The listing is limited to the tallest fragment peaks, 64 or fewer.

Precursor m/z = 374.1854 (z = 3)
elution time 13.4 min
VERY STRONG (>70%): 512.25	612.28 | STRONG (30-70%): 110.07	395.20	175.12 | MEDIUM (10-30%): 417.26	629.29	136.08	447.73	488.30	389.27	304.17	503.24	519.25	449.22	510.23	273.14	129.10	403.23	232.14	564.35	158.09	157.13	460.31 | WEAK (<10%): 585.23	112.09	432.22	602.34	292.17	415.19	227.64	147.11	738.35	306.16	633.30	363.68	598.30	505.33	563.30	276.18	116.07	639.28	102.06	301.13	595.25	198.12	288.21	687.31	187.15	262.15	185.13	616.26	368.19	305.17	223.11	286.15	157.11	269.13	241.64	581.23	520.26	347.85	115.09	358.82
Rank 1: PERVEDYGR
Confidence: confident, 99%
Modified residues: none; Bond coverage: 8 of 8; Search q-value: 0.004; Taxon: Mus musculus; Cleavage: one end was not made by the enzyme
Identified fragments: 102.06 imm(E), 112.09 imm(R-NH3), 136.08 imm(Y), 157.11 y1-H2O, 158.09 y1-NH3, 175.12 y1, 232.14 y2, 241.64 b4++, 306.16 b5++, 363.68 b6++, 395.20 y3, 447.73 y7++, 503.24 y8-H2O++, 510.23 y4, 512.25 y8++, 639.28 y5, 738.35 y6

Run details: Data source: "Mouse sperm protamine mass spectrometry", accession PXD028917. Sample: Mus musculus. Sample conditions: material: sperm; extract: acid-extracted protein, gel band of protamine 1 and 2. Protease: trypsin. Instrument = Q Exactive.